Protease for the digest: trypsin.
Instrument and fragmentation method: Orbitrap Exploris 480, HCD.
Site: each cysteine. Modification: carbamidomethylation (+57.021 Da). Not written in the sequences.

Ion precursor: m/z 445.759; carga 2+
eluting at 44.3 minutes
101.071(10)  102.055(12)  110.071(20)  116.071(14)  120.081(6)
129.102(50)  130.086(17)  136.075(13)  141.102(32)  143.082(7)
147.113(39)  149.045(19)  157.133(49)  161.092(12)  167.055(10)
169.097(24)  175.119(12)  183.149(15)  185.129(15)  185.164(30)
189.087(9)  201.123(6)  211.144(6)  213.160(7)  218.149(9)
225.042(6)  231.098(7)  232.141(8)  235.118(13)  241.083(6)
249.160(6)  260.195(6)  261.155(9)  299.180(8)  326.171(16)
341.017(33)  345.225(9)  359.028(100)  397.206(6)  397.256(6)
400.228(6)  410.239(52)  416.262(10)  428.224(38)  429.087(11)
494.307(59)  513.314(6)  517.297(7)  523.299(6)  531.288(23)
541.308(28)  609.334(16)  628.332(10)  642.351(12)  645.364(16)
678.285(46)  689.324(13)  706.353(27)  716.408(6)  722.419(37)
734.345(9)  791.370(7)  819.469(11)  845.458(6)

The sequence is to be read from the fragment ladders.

The precursor ion (m/z 445.759, charge 2+) has a neutral mass of 889.503 Da.

y fragments, read from the C-terminus, starting with one water and one proton (19.018):
y1 147.113: +128.095 = K
y2 260.195: +113.082 = L/I
y3 397.256: +137.061 = H
y4 494.307: +97.051 = P
y5 609.334: +115.027 = D
y6 722.419: +113.085 = L/I
y7 819.469: +97.050 = P
From the last y ion up to MH+: 71.04 = A

For the b series, read from the N-terminus and start from a proton (1.007):
b2 169.097: +168.090 = a gap that may be A + P (this step gives no order)
b4 397.206: +228.109 = a gap that may be D + L/I, or E + V, or M + P (this step gives no order)

It matches APLDPHLK, which is 889.502 Da by calculation. The masses do not tell L from I, so that choice is not read from the ladders.

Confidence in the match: confident
Ions assigned: imm H 110.071, y1-H2O 129.102, y1-NH3 130.086, a2 141.102, y1 147.113, b2 169.097, y2 260.195, int(PLD) 326.171, b4 397.206, y3 397.256, y7^2 410.239, y4 494.307, y5 609.334, y6 722.419, y7 819.469
Probable second peptide in the scan: RAAELM[+15.9949]QADLAK [z=3] - y2 218.149, b3 299.180, b4 428.224, y5 517.297, b5 541.308